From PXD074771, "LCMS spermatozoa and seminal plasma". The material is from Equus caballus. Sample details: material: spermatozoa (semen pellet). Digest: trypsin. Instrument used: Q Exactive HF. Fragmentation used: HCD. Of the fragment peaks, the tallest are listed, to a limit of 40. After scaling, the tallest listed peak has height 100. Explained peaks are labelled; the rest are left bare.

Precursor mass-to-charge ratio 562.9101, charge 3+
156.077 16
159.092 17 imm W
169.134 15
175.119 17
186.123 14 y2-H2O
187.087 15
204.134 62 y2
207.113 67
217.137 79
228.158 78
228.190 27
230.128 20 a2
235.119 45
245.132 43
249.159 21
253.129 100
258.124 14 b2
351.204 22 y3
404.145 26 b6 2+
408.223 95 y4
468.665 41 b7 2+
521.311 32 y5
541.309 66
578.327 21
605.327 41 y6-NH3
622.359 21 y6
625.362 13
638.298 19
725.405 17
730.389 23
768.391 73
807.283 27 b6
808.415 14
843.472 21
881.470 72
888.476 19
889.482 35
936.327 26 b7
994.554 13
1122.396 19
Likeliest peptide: AWQHMEEETLGFGK + an aluminium ion in place of three protons (+23.958 Da) (site open), 0.90
Protein: Acrosin-binding protein (ACRBP, A0A9L0R2I4); Residues: 478-491; Species: Equus caballus